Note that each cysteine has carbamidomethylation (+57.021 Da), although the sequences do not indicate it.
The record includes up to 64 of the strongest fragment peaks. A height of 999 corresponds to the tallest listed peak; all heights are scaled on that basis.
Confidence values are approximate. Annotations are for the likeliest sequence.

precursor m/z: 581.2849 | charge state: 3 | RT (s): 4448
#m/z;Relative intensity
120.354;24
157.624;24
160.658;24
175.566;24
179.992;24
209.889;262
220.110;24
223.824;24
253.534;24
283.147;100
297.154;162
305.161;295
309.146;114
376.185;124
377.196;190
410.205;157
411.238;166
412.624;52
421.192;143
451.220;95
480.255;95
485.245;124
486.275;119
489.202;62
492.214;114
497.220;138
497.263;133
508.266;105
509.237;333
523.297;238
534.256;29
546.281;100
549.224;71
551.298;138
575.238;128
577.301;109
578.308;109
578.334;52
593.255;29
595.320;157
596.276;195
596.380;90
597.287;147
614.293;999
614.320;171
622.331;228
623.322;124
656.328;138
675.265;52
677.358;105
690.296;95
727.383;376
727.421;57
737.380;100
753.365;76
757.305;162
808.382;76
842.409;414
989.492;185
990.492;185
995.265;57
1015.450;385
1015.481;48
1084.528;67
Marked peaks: 485.25 y3 +YFR, 614.29 y4 +E, 727.38 y5 +I, 842.41 y6 +D, 989.49 y7 +F, 596.28 y9++ +AM, 622.33 b6, 753.37 b7 +M, 1015.45 b9 +FD, 305.16 y2-NH3, 534.26 b5-NH3, 509.24 PDPQA internal, 690.30 PQAMFD internal, 990.49 y7 iso1
Likeliest peptide: LPDPQAMFDIEYFR
Estimated probability: 0.99
Modified residues: none; Chemical formula: C81H116N18O23S; Calculated mass: 1740.8181 Da; Mass error: +8.4 ppm; Matched intensity: 44%; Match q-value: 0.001; Protein: NAD-dependent protein deacetylase sirtuin-1 (SIRT1, Q96EB6); Specificity: one end was not made by the enzyme; Order taken from the database: L1-Q5, Y12-R14

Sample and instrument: The analysed material came from Homo sapiens. Experimental condition: material: recombinant Sirt1; treatment: DSBU cross-linking; extract: AspN and trypsin digest. Proteolysis: trypsin.